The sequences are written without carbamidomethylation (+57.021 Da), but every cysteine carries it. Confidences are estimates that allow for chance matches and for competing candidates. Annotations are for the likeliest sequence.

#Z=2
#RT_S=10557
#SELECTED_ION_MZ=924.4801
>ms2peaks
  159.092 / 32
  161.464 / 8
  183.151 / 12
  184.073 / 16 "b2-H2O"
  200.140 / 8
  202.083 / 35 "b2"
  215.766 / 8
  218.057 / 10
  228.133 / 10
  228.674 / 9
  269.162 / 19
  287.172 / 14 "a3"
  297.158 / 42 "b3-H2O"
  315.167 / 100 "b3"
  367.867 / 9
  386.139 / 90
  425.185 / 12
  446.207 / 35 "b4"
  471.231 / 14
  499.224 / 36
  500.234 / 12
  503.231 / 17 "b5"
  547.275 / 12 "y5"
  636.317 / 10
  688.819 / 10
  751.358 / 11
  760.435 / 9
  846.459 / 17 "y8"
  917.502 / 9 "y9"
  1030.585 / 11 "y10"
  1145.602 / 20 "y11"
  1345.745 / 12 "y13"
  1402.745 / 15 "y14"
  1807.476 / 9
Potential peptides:
* [+43.0058]-GTLMGSLDLASLVDDLGK (90%)
Formula: C78H134N20O29S | Matched intensity: 51% | Cleavages seen: 9 of 17 | Protein's organism: Nematostella vectensis | Neutral mass: 1846.946 Da | Residues whose order the peaks leave open: G1-T2, S6-L7, S11-V13, D14-K18

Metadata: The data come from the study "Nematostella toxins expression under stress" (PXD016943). Sample species: Nematostella vectensis. Experimental condition: material: whole polyps (3 females pooled); strain: North Carolina population; treatment: control (20 °C, normal conditions). Digested with trypsin. Spectra from Q Exactive, fragmentation method HCD.